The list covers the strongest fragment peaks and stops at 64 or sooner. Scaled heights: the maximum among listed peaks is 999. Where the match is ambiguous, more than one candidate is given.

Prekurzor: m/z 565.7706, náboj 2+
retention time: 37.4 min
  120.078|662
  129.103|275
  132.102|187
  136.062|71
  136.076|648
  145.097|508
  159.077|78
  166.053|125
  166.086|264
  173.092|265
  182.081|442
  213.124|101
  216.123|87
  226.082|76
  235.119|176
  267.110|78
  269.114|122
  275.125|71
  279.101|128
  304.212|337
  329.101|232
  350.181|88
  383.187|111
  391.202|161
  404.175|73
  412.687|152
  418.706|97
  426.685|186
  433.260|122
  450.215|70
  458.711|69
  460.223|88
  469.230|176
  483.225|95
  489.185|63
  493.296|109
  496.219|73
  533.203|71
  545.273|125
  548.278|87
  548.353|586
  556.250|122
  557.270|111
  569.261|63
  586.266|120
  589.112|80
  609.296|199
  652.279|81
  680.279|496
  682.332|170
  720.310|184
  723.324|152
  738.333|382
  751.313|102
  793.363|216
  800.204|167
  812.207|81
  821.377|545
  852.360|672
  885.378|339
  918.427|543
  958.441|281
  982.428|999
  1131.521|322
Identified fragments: 166.086 [y1 +F]; 545.273 [y4 +HEI]; 682.332 [y5 +H]; 958.441 [y7 +FE]; 173.092 [b2 +TA]; 586.266 [b5 +FEH]; 723.324 [b6 +H]; 852.360 [b7 +E]; 426.685 [b7^2]; 483.225 [b8^2 +I]; 793.363 [y6-H2O]; 145.097 [a2]
Possible sequences:
- TAFEHHEIF - 99%
Elemental formula: C53H71N13O15 | Calculated monoisotopic mass: 1129.5193 Da | Mass error: +6.5 ppm | Intensity explained: 22% | Order not shown by the fragments: T1-A2, F3-E4

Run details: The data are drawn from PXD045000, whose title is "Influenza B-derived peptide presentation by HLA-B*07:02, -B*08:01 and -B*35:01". This sample is of Homo sapiens origin. Recorded for this sample: strain: C1R.B*35:01; material: B-lymphoblastoid cells; genotype: transfected with HLA-B*35:01; treatment: uninfected; extract: HLA class I peptides immunopurified with W6/32 antibody; fraction: pool 9. A protease was not used on the sample before the peptides were measured. The data come from Q Exactive.